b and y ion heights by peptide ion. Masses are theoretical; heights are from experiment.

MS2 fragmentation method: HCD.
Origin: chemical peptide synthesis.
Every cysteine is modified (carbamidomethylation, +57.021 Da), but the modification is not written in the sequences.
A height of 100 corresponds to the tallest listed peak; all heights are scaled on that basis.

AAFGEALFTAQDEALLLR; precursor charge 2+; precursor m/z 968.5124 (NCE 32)
143.081(4) <b2>
175.119(23) <y1>
288.203(16) <y2>
290.150(9) <b3>
347.171(10) <b4>
401.287(20) <y3>
476.214(21) <b5>
514.371(10) <y4>
547.251(32) <b6>
585.408(16) <y5>
660.335(16) <b7>
714.451(28) <y6>
807.404(3) <b8>
829.478(17) <y7>
908.451(2) <b9>
957.536(26) <y8>
1028.573(48) <y9>
1129.621(81) <y10>
1276.690(100) <y11>
1389.774(37) <y12>
1460.811(24) <y13>
1589.853(4) <y14>
1646.875(6) <y15>

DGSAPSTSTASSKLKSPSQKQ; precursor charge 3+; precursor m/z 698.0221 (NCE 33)
147.076(29) <y1>
173.056(14) <b2>
260.088(45) <b3>
275.171(13) <y2>
331.125(6) <b4>
403.230(2) <y3>
490.262(2) <y4>
587.315(16) <y5>
609.346(2) <y11 2+>
644.865(3) <y12 2+>
674.347(14) <y6>
695.388(5) <y13 2+>
738.904(11) <y14 2+>
789.428(11) <y15 2+>
802.442(8) <y7>
832.944(22) <y16 2+>
881.471(100) <y17 2+>
915.526(5) <y8>
916.989(9) <y18 2+>
960.505(5) <y19 2+>
1043.621(2) <y9>
1130.653(3) <y10>
1217.685(3) <y11>
1288.722(2) <y12>

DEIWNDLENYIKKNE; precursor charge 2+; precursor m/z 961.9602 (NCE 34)
148.060(1) <y1>
245.077(100) <b2>
262.103(11) <y2>
358.161(39) <b3>
390.198(28) <y3>
518.293(35) <y4>
544.240(10) <b4>
575.809(1) <y9 2+>
631.377(9) <y5>
633.322(2) <y10 2+>
658.283(4) <b5>
690.344(4) <y11 2+>
773.310(4) <b6>
783.383(11) <y12 2+>
794.441(4) <y6>
839.925(4) <y13 2+>
886.394(2) <b7>
888.434(2) <b14 2+>
904.447(1) <y14 2+>
908.484(7) <y7>
1037.526(5) <y8>
1150.610(5) <y9>
1265.637(4) <y10>
1292.543(2) <b10>
1379.680(5) <y11>

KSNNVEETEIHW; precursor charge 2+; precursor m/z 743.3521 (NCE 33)
205.097(6) <y1>
216.134(5) <b2>
330.177(5) <b3>
342.156(100) <y2>
444.220(3) <b4>
451.714(1) <b8 2+>
455.240(12) <y3>
543.289(9) <b5>
584.283(4) <y4>
641.307(11) <b11 2+>
672.331(5) <b6>
685.330(6) <y5>
801.374(6) <b7>
814.373(5) <y6>
902.421(4) <b8>
943.416(11) <y7>
1031.464(20) <b9>
1042.484(3) <y8>
1144.548(19) <b10>
1156.527(2) <y9>
1270.570(2) <y10>
1357.602(3) <y11>

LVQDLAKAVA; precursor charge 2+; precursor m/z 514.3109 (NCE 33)
189.123(26) <y2>
213.160(100) <b2>
341.218(22) <b3>
388.255(46) <y4>
408.235(12) <y8 2+>
420.253(7) <b8 2+>
456.245(24) <b4>
459.293(40) <y5>
569.329(8) <b5>
572.377(24) <y6>
640.366(17) <b6>
687.404(52) <y7>
768.461(9) <b7>
815.462(57) <y8>
839.499(80) <b8>
914.531(10) <y9>
938.567(6) <b9>

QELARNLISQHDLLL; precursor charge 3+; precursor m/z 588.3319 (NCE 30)
132.102(96) <y1>
245.186(48) <y2>
258.108(22) <b2>
371.193(4) <b3>
413.233(11) <b7 2+>
610.356(7) <y5>
645.849(11) <b11 2+>
696.902(11) <y12 2+>
703.363(100) <b12 2+>
712.374(7) <b6>
753.444(26) <y13 2+>
759.905(59) <b13 2+>
816.447(22) <b14 2+>
817.965(11) <y14 2+>
825.458(37) <b7>
938.531(15) <y8>
1025.574(4) <b9>
1153.632(4) <b10>

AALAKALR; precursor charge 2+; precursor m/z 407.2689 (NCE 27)
143.081(21) <b2>
175.119(12) <y1>
244.171(8) <y4 2+>
256.166(36) <b3>
279.690(20) <y5 2+>
288.203(5) <y2>
327.203(7) <b4>
336.232(84) <y6 2+>
359.240(33) <y3>
371.750(50) <y7 2+>
487.335(60) <y4>
526.335(2) <b6>
558.372(100) <y5>
639.419(1) <b7>
671.456(42) <y6>
742.493(4) <y7>

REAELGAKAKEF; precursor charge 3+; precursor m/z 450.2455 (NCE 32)
166.086(31) <y1>
243.619(2) <b4 2+>
286.151(4) <b2>
295.129(2) <y2>
300.161(1) <b5 2+>
311.682(4) <y5 2+>
328.672(1) <b6 2+>
347.200(7) <y6 2+>
357.188(19) <b3>
375.711(10) <y7 2+>
423.224(7) <y3>
432.253(11) <y8 2+>
463.756(12) <b9 2+>
486.231(100) <b4>
494.261(14) <y4>
527.804(16) <b10 2+>
592.325(16) <b11 2+>
599.315(11) <b5>
622.356(13) <y5>
656.336(25) <b6>
693.393(5) <y6>
727.373(22) <b7>
750.414(15) <y7>
855.468(9) <b8>
863.499(1) <y8>
926.505(5) <b9>

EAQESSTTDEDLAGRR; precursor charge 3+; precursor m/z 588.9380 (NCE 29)
175.119(3) <y1>
201.087(3) <b2>
286.685(5) <y5 2+>
329.146(3) <b3>
344.198(2) <y6 2+>
408.720(12) <y7 2+>
466.233(5) <y8 2+>
516.757(15) <y9 2+>
567.281(23) <y10 2+>
572.363(6) <y5>
610.797(54) <y11 2+>
654.313(100) <y12 2+>
718.834(76) <y13 2+>
782.864(23) <y14 2+>
816.432(1) <y7>
818.382(3) <y15 2+>

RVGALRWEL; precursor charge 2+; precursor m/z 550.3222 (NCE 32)
132.102(22) <y1>
256.177(6) <b2>
261.145(6) <y2>
327.214(82) <b6 2+>
384.235(17) <b4>
420.254(17) <b7 2+>
447.224(8) <y3>
484.775(100) <b8 2+>
497.319(33) <b5>
603.325(5) <y4>
653.421(6) <b6>
716.409(9) <y5>
787.446(5) <y6>
844.468(82) <y7>
943.536(69) <y8>

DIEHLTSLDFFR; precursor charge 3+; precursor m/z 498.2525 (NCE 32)
175.119(18) <y1>
229.118(11) <b2>
235.132(4) <y3 2+>
322.187(27) <y2>
469.256(65) <y3>
495.220(22) <b4>
568.298(6) <y9 2+>
584.283(100) <y4>
586.285(3) <b10 2+>
608.304(21) <b5>
632.820(3) <y10 2+>
697.367(14) <y5>
709.352(11) <b6>
784.399(18) <y6>
796.384(13) <b7>
885.446(13) <y7>
998.531(11) <y8>
1024.495(2) <b9>

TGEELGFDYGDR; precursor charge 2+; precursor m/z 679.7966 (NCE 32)
159.076(21) <b2>
175.119(12) <y1>
288.119(22) <b3>
290.146(1) <y2>
347.167(7) <y3>
417.162(19) <b4>
510.231(32) <y4>
530.246(3) <b5>
625.258(18) <y5>
772.326(18) <y6>
829.348(100) <y7>
942.432(41) <y8>
1071.474(21) <y9>
1200.517(4) <y10>
1257.538(3) <y11>

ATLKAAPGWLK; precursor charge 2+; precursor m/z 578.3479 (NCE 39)
147.113(47) <y1>
173.092(18) <b2>
260.197(27) <y2>
414.271(6) <b4>
435.763(10) <y8 2+>
446.276(9) <y3>
485.308(15) <b5>
503.298(8) <y4>
542.829(2) <y10 2+>
556.345(17) <b6>
600.350(100) <y5>
671.388(29) <y6>
710.420(15) <b8>
742.425(43) <y7>
870.520(23) <y8>
896.499(9) <b9>
983.604(6) <y9>